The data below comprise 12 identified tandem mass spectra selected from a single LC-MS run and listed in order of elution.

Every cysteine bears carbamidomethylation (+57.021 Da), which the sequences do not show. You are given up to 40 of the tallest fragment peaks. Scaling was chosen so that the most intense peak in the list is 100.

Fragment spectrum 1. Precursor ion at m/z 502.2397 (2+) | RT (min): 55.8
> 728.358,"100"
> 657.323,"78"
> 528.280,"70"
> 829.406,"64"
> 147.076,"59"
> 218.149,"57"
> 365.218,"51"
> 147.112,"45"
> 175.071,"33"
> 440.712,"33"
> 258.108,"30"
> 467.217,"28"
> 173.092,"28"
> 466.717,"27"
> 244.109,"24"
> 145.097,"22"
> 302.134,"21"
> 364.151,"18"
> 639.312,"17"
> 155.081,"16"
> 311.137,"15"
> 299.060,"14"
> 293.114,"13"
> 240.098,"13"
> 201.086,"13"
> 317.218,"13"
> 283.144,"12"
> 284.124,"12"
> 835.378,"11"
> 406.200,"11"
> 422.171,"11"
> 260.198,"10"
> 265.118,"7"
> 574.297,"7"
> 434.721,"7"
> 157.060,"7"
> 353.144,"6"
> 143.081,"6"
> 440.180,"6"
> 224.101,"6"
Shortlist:
1. SSTAEYFAK 0.99
Elemental formula: C45H66N10O16
Calculated mass: 1002.4658 Da
Precursor error: -1.0 ppm
Share of listed intensity explained: 80%
Source protein: Type 2 DNA topoisomerase 6 subunit B (top6B, A0A150WNL2)
Peak labels: 728.36 (y6), 657.32 (y5), 528.28 (y4), 829.41 (y7), 147.08 (a2), 218.15 (y2), 365.22 (y3), 147.11 (y1), 175.07 (b2), 258.11 (b3-18), 173.09 (internal-TA), 145.10 (internal-TA-28), 302.13 (internal-TAE), 364.15 (internal-AEY), 639.31 (y5-18), 155.08 (internal-TA-18), 311.14 (internal-YF), 293.11 (internal-EY), 201.09 (internal-AE), 283.14 (internal-YF-28), 284.12 (internal-TAE-18), 406.20 (y7-18^2), 422.17 (internal-EYF-18), 265.12 (internal-EY-28), 157.06 (b2-18), 440.18 (internal-EYF)

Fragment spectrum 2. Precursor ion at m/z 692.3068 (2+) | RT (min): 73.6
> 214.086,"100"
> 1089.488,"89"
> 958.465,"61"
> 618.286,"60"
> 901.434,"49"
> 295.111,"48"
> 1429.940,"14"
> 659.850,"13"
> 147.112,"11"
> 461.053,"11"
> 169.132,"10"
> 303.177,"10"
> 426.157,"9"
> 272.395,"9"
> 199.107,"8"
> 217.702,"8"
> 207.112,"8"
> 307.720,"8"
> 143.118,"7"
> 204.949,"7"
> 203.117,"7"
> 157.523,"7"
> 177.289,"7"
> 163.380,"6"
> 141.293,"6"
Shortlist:
1. FM[Oxidation]MGPSVGEEQR 0.90
Elemental formula: C57H90N16O20S2
Calculated mass: 1382.5959 Da
Precursor error: +2.3 ppm
Share of listed intensity explained: 57%
Source protein: Uncharacterized protein (Bd0739, Q6MPV1)
Peak labels: 1089.49 (y10), 958.47 (y9), 618.29 (y5), 901.43 (y8), 295.11 (b2), 303.18 (y2), 426.16 (b3)

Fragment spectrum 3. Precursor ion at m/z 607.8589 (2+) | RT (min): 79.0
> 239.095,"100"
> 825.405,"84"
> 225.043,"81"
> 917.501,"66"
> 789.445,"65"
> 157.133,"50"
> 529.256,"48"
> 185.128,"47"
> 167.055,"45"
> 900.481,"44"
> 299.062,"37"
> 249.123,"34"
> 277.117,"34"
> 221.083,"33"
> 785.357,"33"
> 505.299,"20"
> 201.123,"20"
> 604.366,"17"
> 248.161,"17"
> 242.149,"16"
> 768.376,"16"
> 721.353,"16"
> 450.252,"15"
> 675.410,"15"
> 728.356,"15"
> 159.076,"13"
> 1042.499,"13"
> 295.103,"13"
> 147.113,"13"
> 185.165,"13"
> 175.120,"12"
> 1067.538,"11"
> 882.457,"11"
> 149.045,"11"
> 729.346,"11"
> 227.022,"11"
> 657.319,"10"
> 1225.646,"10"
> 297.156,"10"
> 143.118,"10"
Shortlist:
1. ALIQNAVTGVTK 0.99
Elemental formula: C53H95N15O17
Calculated mass: 1213.7030 Da
Precursor error: +0.2 ppm
Share of listed intensity explained: 32%
Source protein: Large ribosomal subunit protein uL6 (rplF, Q6MJ27)
Peak labels: 917.50 (y9), 789.45 (y8), 157.13 (a2), 185.13 (b2), 900.48 (y9-17), 505.30 (y5), 604.37 (y6), 248.16 (y2), 450.25 (y9-18^2), 675.41 (y7), 147.11 (y1)

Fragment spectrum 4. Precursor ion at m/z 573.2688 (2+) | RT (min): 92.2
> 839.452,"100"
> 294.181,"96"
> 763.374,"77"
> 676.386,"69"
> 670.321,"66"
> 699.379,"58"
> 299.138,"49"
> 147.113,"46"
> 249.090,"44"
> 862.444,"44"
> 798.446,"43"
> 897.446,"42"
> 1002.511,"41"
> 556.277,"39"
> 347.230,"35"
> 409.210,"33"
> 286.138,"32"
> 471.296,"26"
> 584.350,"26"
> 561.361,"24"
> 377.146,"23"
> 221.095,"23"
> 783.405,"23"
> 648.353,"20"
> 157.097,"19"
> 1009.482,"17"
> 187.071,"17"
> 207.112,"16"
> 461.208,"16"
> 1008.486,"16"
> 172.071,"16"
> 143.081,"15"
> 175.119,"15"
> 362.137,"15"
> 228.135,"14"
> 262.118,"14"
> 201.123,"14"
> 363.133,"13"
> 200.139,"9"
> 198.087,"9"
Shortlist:
1. M[Oxidation]TNINFDFK 0.99
Elemental formula: C51H76N12O16S
Calculated mass: 1144.5223 Da
Precursor error: +0.7 ppm
Share of listed intensity explained: 38%
Peak labels: 294.18 (y2), 670.32 (y5), 299.14 (b3-64), 147.11 (y1), 249.09 (b2), 897.45 (y7), 556.28 (y4), 409.21 (y3), 377.15 (internal-NFD), 221.10 (a2), 783.41 (y6), 363.13 (b3)
Further peaks fit a co-eluting peptide: AAYYDTLSLK (2+), giving 143.08 (b2), 347.23 (y3), 561.36 (y5), 676.39 (y6), 839.45 (y7), 1002.51 (y8)

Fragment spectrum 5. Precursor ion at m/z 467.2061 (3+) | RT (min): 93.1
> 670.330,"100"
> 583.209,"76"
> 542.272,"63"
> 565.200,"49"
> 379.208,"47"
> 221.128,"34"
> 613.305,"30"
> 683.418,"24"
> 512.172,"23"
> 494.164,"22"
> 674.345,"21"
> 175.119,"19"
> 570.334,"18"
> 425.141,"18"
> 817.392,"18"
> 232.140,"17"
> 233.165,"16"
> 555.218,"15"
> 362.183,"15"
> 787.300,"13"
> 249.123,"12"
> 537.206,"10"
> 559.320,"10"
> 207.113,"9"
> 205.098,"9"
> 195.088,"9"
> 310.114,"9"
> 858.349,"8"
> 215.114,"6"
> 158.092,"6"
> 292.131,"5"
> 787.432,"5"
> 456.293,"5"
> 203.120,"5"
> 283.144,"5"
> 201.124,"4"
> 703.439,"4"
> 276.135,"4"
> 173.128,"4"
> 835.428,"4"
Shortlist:
1. HGDDSAFGAYFGR 0.99
Elemental formula: C62H82N18O20
Calculated mass: 1398.5953 Da
Precursor error: +0.9 ppm
Share of listed intensity explained: 74%
Source protein: Major outer membrane protein (B9G79_16175, A0A1Z3NBZ9)
Peak labels: 670.33 (y6), 583.21 (b6), 542.27 (y4), 565.20 (b6-18), 379.21 (y3), 613.31 (y5), 512.17 (b5), 494.16 (b5-18), 175.12 (y1), 425.14 (b4), 817.39 (y7), 232.14 (y2), 555.22 (a6), 362.18 (y3-17), 787.30 (b8), 205.10 (internal-FG), 195.09 (b2), 310.11 (b3), 215.11 (y2-17), 158.09 (y1-17), 292.13 (internal-GAY), 276.14 (internal-AFG)

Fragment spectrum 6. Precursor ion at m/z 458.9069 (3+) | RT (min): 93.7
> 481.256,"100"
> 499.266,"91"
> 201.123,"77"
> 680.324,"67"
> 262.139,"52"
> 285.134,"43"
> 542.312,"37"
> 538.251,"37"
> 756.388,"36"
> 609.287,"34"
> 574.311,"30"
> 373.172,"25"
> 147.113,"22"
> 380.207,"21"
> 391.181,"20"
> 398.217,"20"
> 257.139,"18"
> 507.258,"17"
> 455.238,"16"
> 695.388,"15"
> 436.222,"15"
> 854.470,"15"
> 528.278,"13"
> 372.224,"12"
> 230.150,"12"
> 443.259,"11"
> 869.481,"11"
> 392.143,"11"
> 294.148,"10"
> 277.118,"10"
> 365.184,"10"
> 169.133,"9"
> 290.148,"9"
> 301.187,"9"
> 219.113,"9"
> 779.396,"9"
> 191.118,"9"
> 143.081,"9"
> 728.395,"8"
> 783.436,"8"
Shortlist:
1. HFLTPVAAFEDK 0.99
Elemental formula: C65H95N15O18
Calculated mass: 1373.6980 Da
Precursor error: +0.7 ppm
Share of listed intensity explained: 64%
Peak labels: 481.26 (b4-18), 499.27 (b4), 680.32 (y6), 262.14 (y2), 285.13 (b2), 538.25 (y4), 609.29 (y5), 373.17 (y3-18), 147.11 (y1), 380.21 (b3-18), 391.18 (y3), 398.22 (b3), 257.14 (a2), 695.39 (b6), 392.14 (internal-FED), 277.12 (internal-FE), 290.15 (internal-AAF), 219.11 (internal-AF), 779.40 (y7), 191.12 (internal-AF-28), 143.08 (internal-AA)

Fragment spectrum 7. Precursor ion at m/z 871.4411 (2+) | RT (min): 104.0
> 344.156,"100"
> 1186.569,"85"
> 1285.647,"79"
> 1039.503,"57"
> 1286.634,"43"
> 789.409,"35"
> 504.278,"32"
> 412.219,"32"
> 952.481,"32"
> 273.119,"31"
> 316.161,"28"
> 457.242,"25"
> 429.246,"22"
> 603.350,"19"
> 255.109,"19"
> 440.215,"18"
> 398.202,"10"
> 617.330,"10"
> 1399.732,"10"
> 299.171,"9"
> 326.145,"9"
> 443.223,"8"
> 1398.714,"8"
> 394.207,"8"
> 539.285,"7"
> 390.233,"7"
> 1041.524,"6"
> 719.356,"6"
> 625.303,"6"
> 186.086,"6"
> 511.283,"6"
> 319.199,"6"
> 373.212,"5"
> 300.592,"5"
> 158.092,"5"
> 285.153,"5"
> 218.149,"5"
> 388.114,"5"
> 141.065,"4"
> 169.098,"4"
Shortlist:
1. GTNAIVFSYGEVNATAK 0.99
Elemental formula: C77H120N20O26
Calculated mass: 1740.8683 Da
Precursor error: -0.4 ppm
Share of listed intensity explained: 81%
Source protein: Large ribosomal subunit protein uL10 (rplJ, Q6MJ05)
Peak labels: 344.16 (b4), 1186.57 (y11), 1285.65 (y12), 1039.50 (y10), 789.41 (y8), 504.28 (y5), 952.48 (y9), 273.12 (b3), 316.16 (a4), 457.24 (b5), 429.25 (a5), 603.35 (y6), 255.11 (b3-18), 440.22 (b5-17), 299.17 (internal-NAI), 326.15 (b4-18), 1398.71 (y13), 539.29 (b6-17), 390.23 (y4), 186.09 (internal-NA), 319.20 (y3), 373.21 (y4-17), 158.09 (internal-NA-28), 285.15 (internal-VNA), 218.15 (y2), 141.07 (b2-18)

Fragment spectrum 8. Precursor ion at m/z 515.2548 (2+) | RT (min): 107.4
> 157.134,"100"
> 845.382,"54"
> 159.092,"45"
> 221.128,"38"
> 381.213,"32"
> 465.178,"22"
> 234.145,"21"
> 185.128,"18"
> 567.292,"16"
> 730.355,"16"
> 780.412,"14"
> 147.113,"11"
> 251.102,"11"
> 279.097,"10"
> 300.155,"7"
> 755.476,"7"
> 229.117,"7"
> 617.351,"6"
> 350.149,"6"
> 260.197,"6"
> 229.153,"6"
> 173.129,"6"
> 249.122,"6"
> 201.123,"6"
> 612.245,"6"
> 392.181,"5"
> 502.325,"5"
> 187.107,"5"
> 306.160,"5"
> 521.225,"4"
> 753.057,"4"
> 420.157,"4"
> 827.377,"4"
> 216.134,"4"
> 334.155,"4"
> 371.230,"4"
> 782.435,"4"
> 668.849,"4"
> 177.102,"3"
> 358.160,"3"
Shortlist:
1. AIDYWFSK 0.99
Elemental formula: C51H68N10O13
Calculated mass: 1028.4967 Da
Precursor error: -1.6 ppm
Share of listed intensity explained: 76%
Source protein: Uncharacterized protein (B9G79_15850, A0A1Z3NBW7)
Peak labels: 157.13 (a2), 845.38 (y6), 159.09 (imm W), 381.21 (y3), 465.18 (internal-DYW), 234.15 (y2), 185.13 (b2), 567.29 (y4), 730.36 (y5), 147.11 (y1), 251.10 (internal-DY-28), 279.10 (internal-DY), 300.16 (b3), 229.12 (internal-ID), 350.15 (internal-YW), 201.12 (internal-ID-28), 612.25 (internal-DYWF), 392.18 (internal-IDY), 306.16 (internal-WF-28), 827.38 (y6-18), 216.13 (y2-18), 334.16 (internal-WF)

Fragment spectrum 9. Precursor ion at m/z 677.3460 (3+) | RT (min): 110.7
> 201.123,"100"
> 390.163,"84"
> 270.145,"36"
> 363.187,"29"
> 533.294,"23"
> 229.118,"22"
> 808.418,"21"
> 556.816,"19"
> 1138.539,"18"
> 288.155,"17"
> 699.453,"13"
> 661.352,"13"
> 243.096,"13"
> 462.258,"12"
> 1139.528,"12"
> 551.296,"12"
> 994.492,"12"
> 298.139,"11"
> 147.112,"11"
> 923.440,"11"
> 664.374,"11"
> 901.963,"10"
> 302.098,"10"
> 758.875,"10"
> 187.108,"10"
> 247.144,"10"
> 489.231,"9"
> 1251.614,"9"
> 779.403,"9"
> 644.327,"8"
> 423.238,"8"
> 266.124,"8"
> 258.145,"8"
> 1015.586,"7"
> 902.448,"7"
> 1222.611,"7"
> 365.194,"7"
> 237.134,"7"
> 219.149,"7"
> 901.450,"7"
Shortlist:
1. DLSVVHQLGSADFQAVSEK 0.99
Elemental formula: C88H140N24O31
Calculated mass: 2029.0116 Da
Precursor error: +2.2 ppm
Share of listed intensity explained: 62%
Source protein: UDP-N-acetylglucosamine--N-acetylmuramyl-(pentapeptide) pyrophosphoryl-undecaprenol N-acetylglucosamine transferase (murG, Q6MIG1)
Peak labels: 201.12 (a2), 363.19 (y3), 533.29 (y5), 229.12 (b2), 808.42 (y7), 1138.54 (y11), 288.16 (a3), 661.35 (y6), 462.26 (y4), 994.49 (y9), 298.14 (b3-18), 147.11 (y1), 923.44 (y8), 758.88 (y14^2), 187.11 (internal-SV), 489.23 (y9-17^2), 1251.61 (y12), 779.40 (b7), 644.33 (y6-17), 423.24 (internal-SVVH), 266.12 (internal-HQ), 258.15 (y2-18), 1222.61 (b12), 365.19 (internal-VHQ), 237.13 (internal-VH), 901.45 (y17^2)

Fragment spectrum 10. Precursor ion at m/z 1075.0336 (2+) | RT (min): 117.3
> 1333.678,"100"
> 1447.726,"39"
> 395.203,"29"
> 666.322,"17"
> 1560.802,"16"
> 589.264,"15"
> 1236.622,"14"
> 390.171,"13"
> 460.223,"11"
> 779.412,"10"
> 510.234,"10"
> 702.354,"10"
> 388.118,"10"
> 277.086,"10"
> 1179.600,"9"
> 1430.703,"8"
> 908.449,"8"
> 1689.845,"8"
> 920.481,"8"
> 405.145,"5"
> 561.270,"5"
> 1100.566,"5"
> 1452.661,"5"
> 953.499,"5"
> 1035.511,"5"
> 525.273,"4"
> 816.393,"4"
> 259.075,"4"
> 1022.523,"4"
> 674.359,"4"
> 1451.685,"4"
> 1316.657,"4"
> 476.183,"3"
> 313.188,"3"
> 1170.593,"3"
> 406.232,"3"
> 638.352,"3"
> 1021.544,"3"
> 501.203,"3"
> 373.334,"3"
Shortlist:
1. LAQM[Oxidation]EINPGGTLELGVDYGR 0.99
Elemental formula: C92H149N25O32S
Calculated mass: 2148.0521 Da
Precursor error: +0.2 ppm
Share of listed intensity explained: 86%
Source protein: Maltoporin (lamB, P02943)
Peak labels: 1333.68 (y13), 1447.73 (y14), 395.20 (y3), 666.32 (y6), 1560.80 (y15), 589.26 (b5), 1236.62 (y12), 390.17 (internal-M[Oxidation]EI), 460.22 (b4), 779.41 (y7), 510.23 (y4), 702.35 (b6), 277.09 (internal-M[Oxidation]E), 1179.60 (y11), 1430.70 (y14-17), 908.45 (y8), 1689.85 (y16), 405.15 (internal-QM[Oxidation]E), 561.27 (a5), 816.39 (b7), 259.08 (internal-M[Oxidation]E-18), 674.36 (a6), 1316.66 (y13-17), 476.18 (internal-AQM[Oxidation]E), 313.19 (b3), 638.35 (b6-64), 1021.54 (y9)

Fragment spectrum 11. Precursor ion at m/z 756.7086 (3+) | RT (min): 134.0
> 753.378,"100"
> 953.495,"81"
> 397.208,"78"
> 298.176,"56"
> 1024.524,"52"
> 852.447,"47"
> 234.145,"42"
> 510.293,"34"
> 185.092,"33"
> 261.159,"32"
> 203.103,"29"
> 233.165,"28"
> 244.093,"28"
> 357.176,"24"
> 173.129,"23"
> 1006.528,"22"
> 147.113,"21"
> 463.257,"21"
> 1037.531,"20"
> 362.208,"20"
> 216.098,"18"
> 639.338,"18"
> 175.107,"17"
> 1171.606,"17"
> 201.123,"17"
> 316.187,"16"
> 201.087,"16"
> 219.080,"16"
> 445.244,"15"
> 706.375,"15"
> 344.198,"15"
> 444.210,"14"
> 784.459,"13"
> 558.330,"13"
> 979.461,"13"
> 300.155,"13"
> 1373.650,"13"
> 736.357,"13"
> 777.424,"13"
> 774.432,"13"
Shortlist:
1. TTIFLTSMSDFATVNEIYSK 0.99
Elemental formula: C102H158N22O34S
Calculated mass: 2267.1032 Da
Precursor error: +0.4 ppm
Share of listed intensity explained: 89%
Source protein: Putative translation initiation inhibitor (tdcF, Q6MM76)
Peak labels: 753.38 (y6), 953.50 (y8), 397.21 (y3), 298.18 (b3-18), 1024.52 (y9), 852.45 (y7), 234.15 (y2), 510.29 (y4), 185.09 (b2-18), 261.16 (internal-IF), 203.10 (b2), 233.17 (internal-IF-28), 244.09 (internal-NE), 357.18 (internal-NEI), 173.13 (internal-TV-28), 1006.53 (y9-18), 147.11 (y1), 463.26 (b4), 362.21 (internal-TIF), 216.10 (internal-NE-28), 639.34 (y5), 175.11 (a2), 1171.61 (y10), 201.12 (internal-TV), 316.19 (b3), 219.08 (internal-SM), 445.24 (b4-18), 344.20 (internal-TIF-18), 444.21 (internal-TVNE), 558.33 (b5-18), 1373.65 (y12), 736.36 (y6-17)

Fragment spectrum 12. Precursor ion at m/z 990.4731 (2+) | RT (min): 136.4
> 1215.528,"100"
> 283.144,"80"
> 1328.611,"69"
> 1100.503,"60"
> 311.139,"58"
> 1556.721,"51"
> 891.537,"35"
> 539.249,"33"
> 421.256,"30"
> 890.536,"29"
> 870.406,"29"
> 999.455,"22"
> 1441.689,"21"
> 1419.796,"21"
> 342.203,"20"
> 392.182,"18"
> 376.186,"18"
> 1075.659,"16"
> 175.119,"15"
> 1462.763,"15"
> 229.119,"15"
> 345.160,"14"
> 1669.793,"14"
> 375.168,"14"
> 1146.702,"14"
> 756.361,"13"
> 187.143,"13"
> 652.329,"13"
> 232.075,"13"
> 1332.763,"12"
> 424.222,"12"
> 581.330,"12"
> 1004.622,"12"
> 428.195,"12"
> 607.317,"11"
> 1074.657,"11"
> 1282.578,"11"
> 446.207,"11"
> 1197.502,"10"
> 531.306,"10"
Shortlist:
1. FYIDLLDTENGYDFVR 0.99
Elemental formula: C92H130N20O29
Calculated mass: 1978.9313 Da
Precursor error: +0.2 ppm
Share of listed intensity explained: 69%
Source protein: CUB domain-containing protein (Bd1137, Q6MNU6)
Peak labels: 1215.53 (y10), 283.14 (a2), 1328.61 (y11), 1100.50 (y9), 311.14 (b2), 1556.72 (y13), 539.25 (b4), 421.26 (y3), 870.41 (y7), 999.46 (y8), 1441.69 (y12), 342.20 (internal-IDL), 392.18 (internal-YID), 175.12 (y1), 229.12 (internal-ID), 1669.79 (y14), 756.36 (y6), 652.33 (b5), 424.22 (b3), 1197.50 (y10-18)
Further peaks fit a co-eluting peptide: TICALSDAAALPVLSFVTK (2+), giving 375.17 (b3), 446.21 (b4), 581.33 (y5), 890.54 (y8), 1074.66 (y10)

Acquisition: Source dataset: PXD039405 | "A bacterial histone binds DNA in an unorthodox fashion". Experimental condition: organism: Bdellovibrio bacteriovorus; material: cells; extract: whole cell extract; method: Q Exactive, HCD, 120 min gradient. Peptides were generated by digestion with trypsin. Fragmentation was carried out by HCD.